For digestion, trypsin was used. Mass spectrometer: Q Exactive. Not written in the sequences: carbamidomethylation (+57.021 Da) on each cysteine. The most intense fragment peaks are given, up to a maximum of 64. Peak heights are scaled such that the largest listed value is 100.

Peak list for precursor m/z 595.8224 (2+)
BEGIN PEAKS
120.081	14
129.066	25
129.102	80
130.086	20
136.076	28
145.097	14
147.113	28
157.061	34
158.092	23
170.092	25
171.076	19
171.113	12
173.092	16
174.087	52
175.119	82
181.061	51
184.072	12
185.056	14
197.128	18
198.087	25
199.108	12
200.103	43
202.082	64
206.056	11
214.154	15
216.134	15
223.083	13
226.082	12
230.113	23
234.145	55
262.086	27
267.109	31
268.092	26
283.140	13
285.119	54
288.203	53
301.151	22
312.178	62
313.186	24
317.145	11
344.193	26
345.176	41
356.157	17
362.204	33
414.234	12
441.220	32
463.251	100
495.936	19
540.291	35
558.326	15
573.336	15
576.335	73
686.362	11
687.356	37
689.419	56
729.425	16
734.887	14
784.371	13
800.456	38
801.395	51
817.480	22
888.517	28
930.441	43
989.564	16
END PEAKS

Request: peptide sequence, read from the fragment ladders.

Precursor record: m/z 595.8224 | charge 2+ | neutral mass 1189.630 Da.

y fragments, read from the C-terminus, starting with one water and one proton (19.018):
y1 147.113: +128.095 = K
y2 234.145: +87.032 = S
y3 362.204: +128.059 = Q
y4 463.251: +101.047 = T
y5 576.335: +113.084 = L/I
y6 689.419: +113.084 = L/I
y7 817.480: +128.061 = Q
y8 888.517: +71.037 = A
y9 989.564: +101.047 = T
Gap between the last y ion and the whole peptide (MH+): 201.07 = possibly N + S

Combined: (201.07 Da)TAQLLTQSK. These steps give only the mass of each gap. I and L are not distinguished.

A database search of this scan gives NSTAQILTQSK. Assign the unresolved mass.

201.07: NS, 201.075 by calculation
Whole peptide: calculated 1189.630 Da, measured 1189.630.

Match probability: 0.99
Annotation:
y1 +K	147.113
y2 +S	234.145
y3 +Q	362.204
y4 +T	463.251
y5 +L	576.335
y6 +I	689.419
y7 +Q	817.480
y8 +A	888.517
y9 +T	989.564
b2 +NS	202.082
y1-H2O	129.102
y1-NH3	130.086
y2-H2O	216.134
y3-H2O	344.193
y3-NH3	345.176
y5-H2O	558.326
y7-NH3	800.456
b2-H2O	184.072
b2-NH3	185.056
b3-H2O	285.119
b4-H2O	356.157
a2	174.087
int. TA-CO	145.097
int. TA	173.092
int. AQ	200.103
int. TQ	230.113
int. TAQ-H2O	283.140
int. TAQ	301.151
int. AQI	313.186
int. TQS	317.145
int. TAQI	414.234